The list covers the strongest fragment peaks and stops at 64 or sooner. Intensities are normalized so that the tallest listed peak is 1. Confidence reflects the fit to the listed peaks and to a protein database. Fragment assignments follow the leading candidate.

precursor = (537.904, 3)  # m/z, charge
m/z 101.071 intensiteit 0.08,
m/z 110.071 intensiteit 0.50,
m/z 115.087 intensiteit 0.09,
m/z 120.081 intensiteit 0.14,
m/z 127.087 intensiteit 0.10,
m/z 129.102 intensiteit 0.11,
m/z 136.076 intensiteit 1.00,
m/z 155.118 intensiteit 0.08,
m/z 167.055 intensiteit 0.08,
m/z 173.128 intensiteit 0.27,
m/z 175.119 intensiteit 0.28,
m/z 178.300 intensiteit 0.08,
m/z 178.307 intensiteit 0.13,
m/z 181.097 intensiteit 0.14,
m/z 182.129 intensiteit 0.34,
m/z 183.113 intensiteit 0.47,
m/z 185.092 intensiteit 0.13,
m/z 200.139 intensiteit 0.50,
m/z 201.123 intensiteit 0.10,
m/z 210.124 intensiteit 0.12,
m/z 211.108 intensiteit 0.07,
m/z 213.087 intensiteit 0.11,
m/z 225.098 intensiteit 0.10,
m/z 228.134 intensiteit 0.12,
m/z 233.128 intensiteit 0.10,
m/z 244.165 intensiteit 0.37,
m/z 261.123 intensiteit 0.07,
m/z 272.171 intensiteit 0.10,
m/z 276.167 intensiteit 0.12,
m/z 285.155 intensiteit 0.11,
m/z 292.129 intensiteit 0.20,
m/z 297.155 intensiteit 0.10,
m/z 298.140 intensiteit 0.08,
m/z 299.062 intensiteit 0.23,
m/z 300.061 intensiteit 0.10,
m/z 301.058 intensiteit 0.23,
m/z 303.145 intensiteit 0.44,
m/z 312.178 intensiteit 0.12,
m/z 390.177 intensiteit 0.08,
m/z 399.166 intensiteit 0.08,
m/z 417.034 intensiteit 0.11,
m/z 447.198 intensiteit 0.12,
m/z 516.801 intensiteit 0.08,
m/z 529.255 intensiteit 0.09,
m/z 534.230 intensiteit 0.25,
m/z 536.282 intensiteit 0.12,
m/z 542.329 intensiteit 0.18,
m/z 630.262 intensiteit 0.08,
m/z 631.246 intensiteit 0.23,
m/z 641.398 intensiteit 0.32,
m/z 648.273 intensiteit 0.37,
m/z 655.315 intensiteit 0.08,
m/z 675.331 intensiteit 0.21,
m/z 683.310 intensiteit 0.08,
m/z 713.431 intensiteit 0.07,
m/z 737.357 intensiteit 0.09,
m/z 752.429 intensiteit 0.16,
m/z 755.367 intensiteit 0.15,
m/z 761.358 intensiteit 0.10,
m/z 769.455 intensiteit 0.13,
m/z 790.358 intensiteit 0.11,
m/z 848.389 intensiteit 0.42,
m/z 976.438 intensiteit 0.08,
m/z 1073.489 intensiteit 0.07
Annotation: y1 +R at 175.119, y2 +H at 312.178, y5 +HPE at 675.331, y6 +D at 790.358, y7 +W at 976.438, y8 +P at 1073.489, b2 +DP at 213.087, y4-NH3++ at 261.123, a2 at 185.092, int(PWD) at 399.166, immonium H at 110.071, immonium Y at 136.076
Call: DPYYPWDHPEHR (confidence 99%)
Modified residues: none
Share of listed intensity explained: 24%
Bond coverage: 7 of 11
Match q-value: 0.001
From protein: NADH dehydrogenase [ubiquinone] 1 beta subcomplex subunit 8, mitochondrial (O3P69_003126, A0AAW0UKL9)
Location: 84-95
Protein's organism: Scylla paramamosain
Measured neutral mass: 1610.690 Da

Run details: Sampled organism(s): Scylla paramamosain. The digestion used trypsin. Tandem mass spectra were obtained on Orbitrap Fusion Lumos by means of HCD fragmentation.